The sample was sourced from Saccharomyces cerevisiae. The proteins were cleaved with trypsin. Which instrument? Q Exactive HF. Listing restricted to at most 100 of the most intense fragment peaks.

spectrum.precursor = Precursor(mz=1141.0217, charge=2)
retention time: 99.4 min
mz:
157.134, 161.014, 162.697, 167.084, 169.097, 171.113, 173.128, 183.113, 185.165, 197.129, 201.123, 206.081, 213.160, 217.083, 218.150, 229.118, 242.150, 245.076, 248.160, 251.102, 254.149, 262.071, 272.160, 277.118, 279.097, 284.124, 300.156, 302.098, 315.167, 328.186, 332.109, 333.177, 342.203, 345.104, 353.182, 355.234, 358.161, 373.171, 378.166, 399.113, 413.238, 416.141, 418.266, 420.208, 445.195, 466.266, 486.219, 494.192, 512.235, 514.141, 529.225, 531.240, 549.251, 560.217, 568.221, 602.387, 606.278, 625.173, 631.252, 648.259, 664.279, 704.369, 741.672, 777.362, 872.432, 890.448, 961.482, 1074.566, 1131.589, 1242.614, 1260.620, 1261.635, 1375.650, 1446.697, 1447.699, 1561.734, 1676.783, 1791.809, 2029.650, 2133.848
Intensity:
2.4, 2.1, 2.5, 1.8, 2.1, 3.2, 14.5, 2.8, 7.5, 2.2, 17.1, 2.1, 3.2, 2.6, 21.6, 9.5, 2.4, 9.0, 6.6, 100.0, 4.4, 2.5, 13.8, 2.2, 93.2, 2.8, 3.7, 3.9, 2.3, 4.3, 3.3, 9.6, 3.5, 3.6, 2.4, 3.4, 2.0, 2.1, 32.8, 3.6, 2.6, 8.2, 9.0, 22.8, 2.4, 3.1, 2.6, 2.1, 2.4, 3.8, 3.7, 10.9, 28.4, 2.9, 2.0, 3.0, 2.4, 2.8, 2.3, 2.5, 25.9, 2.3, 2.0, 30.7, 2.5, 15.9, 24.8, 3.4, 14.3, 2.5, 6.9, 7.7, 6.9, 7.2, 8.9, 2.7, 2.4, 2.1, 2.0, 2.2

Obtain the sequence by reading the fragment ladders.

Precursor record: m/z 1141.0217 | charge 2+ | neutral mass 2280.029 Da.

y series from the C-terminal end, starting value H2O + H+ (19.018):
y2 218.150: +199.132 = a gap that fits A + K (order open)
y3 333.177: +115.027 = D
y4 420.208: +87.031 = S
y5 549.251: +129.043 = E
y6 664.279: +115.028 = D
y7 777.362: +113.083 = L/I
y8 890.448: +113.086 = L/I
y9 961.482: +71.034 = A
y10 1074.566: +113.084 = L/I
y11 1131.589: +57.023 = G
y12 1260.620: +129.031 = E
y13 1375.650: +115.030 = D
y14 1446.697: +71.047 = A
Delta mass, final y ion to intact peptide (MH+): 834.34 = a gap, not read here

b series, read from the N-terminus, starting from a proton (1.007):
b2 279.097: +278.090 = a gap that fits D + Y, or F + M, or M + M(+15.99) (order open)
b3 378.166: +99.069 = V
b5 606.278: +228.112 = a gap that fits D + L/I, or E + V, or M + P (order open)

Joining the ladders at b 606.278 and y 1446.697: 229.07 = a gap that fits D + N (order open)

From these steps alone: <278.090>V<228.112><229.07>ADEGLALLDESD<199.132>. Leu and Ile weigh the same, so both are written L.

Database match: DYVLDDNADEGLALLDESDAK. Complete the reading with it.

278.090 = DY (calculated 278.090)
228.112 = LD (calculated 228.111)
229.07 = DN (calculated 229.070)
199.132 = AK (calculated 199.132)
Its calculated mass is 2280.028 Da, and the precursor gives 2280.029.

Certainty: almost certain
Ions assigned:
- int. GL, 171.113
- int. VL-CO, 185.165
- y2-NH3+, 201.123
- int. VL, 213.160
- int. ES, 217.083
- y2+, 218.150
- int. LD, 229.118
- int. GLA, 242.150
- int. DE, 245.076
- a2+, 251.102
- b2+, 279.097
- int. EGL, 300.156
- int. DEG, 302.098
- y3-H2O+, 315.167
- int. VLD, 328.186
- int. DES, 332.109
- y3+, 333.177
- int. LLD, 342.203
- int. DDN, 345.104
- int. GLAL, 355.234
- int. LDE, 358.161
- b3+, 378.166
- int. ALLD, 413.238
- int. DDNA, 416.141
- y4+, 420.208
- int. LDES, 445.195
- y5-H2O+, 531.240
- y5+, 549.251
- b5+, 606.278
- y6+, 664.279
- y7+, 777.362
- y8-H2O+, 872.432
- y8+, 890.448
- y9+, 961.482
- y10+, 1074.566
- y11+, 1131.589
- y12-H2O+, 1242.614
- y12+, 1260.620
- y13+, 1375.650
- y14+, 1446.697
- y14+ iso1, 1447.699